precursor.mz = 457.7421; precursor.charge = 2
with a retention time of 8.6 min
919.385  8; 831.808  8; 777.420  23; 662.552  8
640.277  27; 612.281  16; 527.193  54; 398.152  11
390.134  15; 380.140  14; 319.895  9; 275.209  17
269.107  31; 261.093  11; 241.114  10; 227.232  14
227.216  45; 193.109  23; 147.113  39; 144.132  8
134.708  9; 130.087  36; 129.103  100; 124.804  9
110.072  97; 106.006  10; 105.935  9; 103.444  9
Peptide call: HMEEIKK 99%
Mods: none
Formula: C39H67N11O12S
Mass error: +0.6 ppm
Bonds covered: 6 of 6
Source protein: Serine/threonine-protein kinase 31 isoform X1 (stk31, A0AC58HF18)
Protein's organism: Danio rerio
Measured neutral mass: 913.470 Da
Order not shown by the fragments: none
Marked peaks:
m/z 147.113: y1
m/z 275.209: y2
m/z 777.420: y6
m/z 269.107: b2
m/z 398.152: b3
m/z 527.193: b4
m/z 640.277: b5
m/z 129.103: y1-H2O
m/z 130.087: y1-NH3
m/z 380.140: b3-H2O
m/z 241.114: a2
m/z 612.281: a5
m/z 261.093: int(ME)
m/z 390.134: int(MEE)
m/z 110.072: H immonium

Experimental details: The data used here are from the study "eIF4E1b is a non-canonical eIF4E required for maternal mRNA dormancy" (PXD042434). organism=Danio rerio. Proteins were proteolysed with trypsin. The spectra were recorded with HCD fragmentation.